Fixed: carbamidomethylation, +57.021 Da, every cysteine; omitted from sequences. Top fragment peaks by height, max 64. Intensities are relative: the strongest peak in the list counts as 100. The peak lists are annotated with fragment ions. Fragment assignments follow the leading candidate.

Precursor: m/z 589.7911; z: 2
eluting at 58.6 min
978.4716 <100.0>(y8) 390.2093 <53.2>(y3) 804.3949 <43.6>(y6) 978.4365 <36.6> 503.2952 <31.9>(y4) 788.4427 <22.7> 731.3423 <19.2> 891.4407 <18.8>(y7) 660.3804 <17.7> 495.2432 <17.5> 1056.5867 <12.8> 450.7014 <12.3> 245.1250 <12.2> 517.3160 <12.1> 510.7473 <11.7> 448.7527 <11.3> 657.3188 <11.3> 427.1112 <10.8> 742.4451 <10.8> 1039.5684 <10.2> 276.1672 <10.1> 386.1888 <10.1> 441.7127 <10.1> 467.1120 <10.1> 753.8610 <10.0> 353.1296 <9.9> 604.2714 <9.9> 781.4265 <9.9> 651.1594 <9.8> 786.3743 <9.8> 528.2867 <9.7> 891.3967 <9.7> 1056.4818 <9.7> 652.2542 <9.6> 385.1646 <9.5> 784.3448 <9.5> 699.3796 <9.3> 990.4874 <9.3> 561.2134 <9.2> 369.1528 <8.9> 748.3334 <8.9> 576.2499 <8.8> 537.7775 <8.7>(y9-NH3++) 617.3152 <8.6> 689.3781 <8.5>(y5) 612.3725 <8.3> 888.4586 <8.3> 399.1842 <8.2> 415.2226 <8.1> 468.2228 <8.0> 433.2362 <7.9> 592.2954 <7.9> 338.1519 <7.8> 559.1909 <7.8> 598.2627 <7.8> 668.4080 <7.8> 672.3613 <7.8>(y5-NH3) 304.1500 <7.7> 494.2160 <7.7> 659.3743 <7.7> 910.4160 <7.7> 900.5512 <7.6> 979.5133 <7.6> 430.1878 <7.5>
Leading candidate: SLSSDWISQR (99%)
Mods: none; Molecular formula: C50H79N15O18; Error: -4.3 ppm; Cleavages seen: 6 of 9

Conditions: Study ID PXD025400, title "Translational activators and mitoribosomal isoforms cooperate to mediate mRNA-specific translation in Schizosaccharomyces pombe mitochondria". The analysed material came from Schizosaccharomyces pombe 927. Recorded for this sample: material: mitochondria; extract: anti-cMyc immunoprecipitate. The protein sample was treated with trypsin for digestion. Spectrometer: timsTOF Pro.